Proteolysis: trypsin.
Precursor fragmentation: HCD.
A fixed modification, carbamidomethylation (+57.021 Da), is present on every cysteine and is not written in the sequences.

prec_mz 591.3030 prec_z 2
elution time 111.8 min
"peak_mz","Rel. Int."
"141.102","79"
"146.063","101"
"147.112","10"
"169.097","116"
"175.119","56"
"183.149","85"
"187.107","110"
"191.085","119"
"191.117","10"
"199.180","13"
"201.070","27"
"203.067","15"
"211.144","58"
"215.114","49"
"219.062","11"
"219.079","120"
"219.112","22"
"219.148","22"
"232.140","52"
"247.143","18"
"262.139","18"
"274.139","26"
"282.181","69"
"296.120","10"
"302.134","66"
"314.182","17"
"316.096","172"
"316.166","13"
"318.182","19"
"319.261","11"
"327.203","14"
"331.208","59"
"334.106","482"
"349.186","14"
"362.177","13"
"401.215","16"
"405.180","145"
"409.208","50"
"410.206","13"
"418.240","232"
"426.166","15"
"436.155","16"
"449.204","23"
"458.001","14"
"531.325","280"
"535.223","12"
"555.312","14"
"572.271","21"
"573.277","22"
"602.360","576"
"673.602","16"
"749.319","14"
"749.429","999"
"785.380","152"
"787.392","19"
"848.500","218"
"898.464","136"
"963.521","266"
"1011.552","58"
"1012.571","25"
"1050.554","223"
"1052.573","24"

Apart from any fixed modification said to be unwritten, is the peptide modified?
No, nothing to report.

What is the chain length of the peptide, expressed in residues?
Peptide length = 11 residues.

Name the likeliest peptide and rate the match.
MSDVFALSVGR
P(correct): 99%

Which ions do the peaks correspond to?
175.119 = y1 | 187.107 = int SV | 191.085 = a2 | 191.117 = int FA-28 | 201.070 = b2-18 | 203.067 = int SD | 215.114 = y2-17 | 219.079 = b2 | 219.112 = int FA | 219.148 = int VF-28 | 232.140 = y2 | 247.143 = int VF | 302.134 = int SDV | 314.182 = y3-17 | 316.096 = b3-18 | 318.182 = int VFA | 331.208 = y3 | 334.106 = b3 | 401.215 = y4-17 | 418.240 = y4 | 449.204 = int SDVF | 531.325 = y5 | 602.360 = y6 | 749.429 = y7 | 848.500 = y8 | 963.521 = y9 | 1050.554 = y10
Likely co-fragmented peptide: APLLGGVYFDK, charge 2, m/z 590.32; its peaks: 147.112 = y1 | 169.097 = b2 | 262.139 = y2 | 282.181 = b3 | 409.208 = y3 | 572.271 = y4 | 785.380 = y7 | 898.464 = y8 | 1011.552 = y9